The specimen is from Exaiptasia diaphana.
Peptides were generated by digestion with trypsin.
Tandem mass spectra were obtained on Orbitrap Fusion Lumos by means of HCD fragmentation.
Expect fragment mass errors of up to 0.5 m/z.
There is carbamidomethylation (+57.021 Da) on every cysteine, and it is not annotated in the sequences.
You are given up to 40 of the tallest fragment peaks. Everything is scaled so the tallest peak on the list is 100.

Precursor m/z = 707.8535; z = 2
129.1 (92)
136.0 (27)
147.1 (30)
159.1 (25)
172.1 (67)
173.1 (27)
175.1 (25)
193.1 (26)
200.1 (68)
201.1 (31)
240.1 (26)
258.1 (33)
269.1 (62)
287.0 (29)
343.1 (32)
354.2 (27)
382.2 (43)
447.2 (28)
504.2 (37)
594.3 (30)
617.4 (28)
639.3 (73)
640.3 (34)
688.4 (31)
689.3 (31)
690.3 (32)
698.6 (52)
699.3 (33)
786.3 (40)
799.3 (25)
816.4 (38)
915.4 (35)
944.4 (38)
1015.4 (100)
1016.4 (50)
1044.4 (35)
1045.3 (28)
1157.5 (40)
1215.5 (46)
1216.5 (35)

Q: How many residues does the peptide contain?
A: 12 amino acid residues.

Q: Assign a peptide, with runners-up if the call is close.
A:
* QELEEFPAQPAR	0.99

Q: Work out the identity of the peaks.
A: 175.1: y1 | 240.1: b2-H2O | 258.1: b2 | 343.1: y3 or a3 | 354.2: b3-NH3 | 639.3: y6 | 640.3: y6 M+1 | 698.6: precursor-H2O 2+ | 786.3: y7 | 915.4: y8 | 944.4: b8 | 1044.4: y9 | 1045.3: y9 M+1 | 1157.5: y10

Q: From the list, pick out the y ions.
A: y1, y6, y7, y8, y9 and y10.